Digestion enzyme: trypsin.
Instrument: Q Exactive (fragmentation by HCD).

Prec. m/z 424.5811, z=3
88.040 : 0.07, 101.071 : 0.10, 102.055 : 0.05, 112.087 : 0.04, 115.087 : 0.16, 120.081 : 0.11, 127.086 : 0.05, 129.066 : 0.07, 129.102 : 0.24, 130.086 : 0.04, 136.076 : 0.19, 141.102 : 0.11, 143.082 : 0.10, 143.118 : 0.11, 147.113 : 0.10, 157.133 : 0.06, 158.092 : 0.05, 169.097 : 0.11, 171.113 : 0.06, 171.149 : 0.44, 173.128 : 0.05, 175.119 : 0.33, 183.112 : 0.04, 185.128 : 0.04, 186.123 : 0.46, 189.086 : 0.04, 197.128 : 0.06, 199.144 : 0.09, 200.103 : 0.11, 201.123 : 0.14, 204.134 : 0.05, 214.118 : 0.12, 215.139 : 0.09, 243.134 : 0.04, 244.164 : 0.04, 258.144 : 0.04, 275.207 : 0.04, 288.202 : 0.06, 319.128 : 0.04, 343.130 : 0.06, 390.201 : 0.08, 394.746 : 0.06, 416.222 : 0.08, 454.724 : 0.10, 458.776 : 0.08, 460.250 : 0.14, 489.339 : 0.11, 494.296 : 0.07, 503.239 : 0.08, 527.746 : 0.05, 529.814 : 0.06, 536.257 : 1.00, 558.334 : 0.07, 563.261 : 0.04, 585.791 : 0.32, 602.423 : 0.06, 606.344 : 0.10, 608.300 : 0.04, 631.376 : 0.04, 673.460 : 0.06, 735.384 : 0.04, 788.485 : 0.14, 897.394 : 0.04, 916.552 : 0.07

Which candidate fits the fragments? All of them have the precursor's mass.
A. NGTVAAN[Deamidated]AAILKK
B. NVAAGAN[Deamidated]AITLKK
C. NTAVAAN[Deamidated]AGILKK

Answer: B

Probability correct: 99%
Fragment assignments: y1 at 147.113, y2 at 275.207, y4 at 489.339, y5 at 602.423, y6 at 673.460, y7 at 788.485, y7^2 at 394.746, y9 at 916.552, y9^2 at 458.776, y10^2 at 494.296, y11^2 at 529.814, b2 at 214.118, y1-H2O at 129.102, y1-NH3 at 130.086, a2 at 186.123, int AAG at 200.103